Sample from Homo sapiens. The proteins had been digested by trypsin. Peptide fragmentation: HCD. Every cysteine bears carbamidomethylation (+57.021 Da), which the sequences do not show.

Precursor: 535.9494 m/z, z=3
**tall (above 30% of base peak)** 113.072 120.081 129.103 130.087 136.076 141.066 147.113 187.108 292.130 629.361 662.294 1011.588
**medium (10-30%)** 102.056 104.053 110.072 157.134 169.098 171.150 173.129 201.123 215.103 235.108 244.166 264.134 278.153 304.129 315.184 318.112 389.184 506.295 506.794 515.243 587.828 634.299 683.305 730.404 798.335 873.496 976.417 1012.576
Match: (carb)-PYQYPALTPEQKK, 0.99
PTMs: carbamylation on the N-terminus
Precursor error: +4.1 ppm
Protein's organism: Homo sapiens
Neutral mass: 1604.826 Da
Peak assignments: immonium E at 102.056, a1 at 113.072, y1-H2O at 129.103, y1-NH3 at 130.087, immonium Y at 136.076, b1 at 141.066, y1 at 147.113, internal PA at 169.098, internal YQ-CO at 264.134, internal YQ at 292.130, b2 at 304.129, y5 2+ at 315.184, internal QYP at 389.184, y9 2+ at 506.295, y9 2+ isotope at 506.794, y10 2+ at 587.828, y5 at 629.361, y6 at 730.404, y9 at 1011.588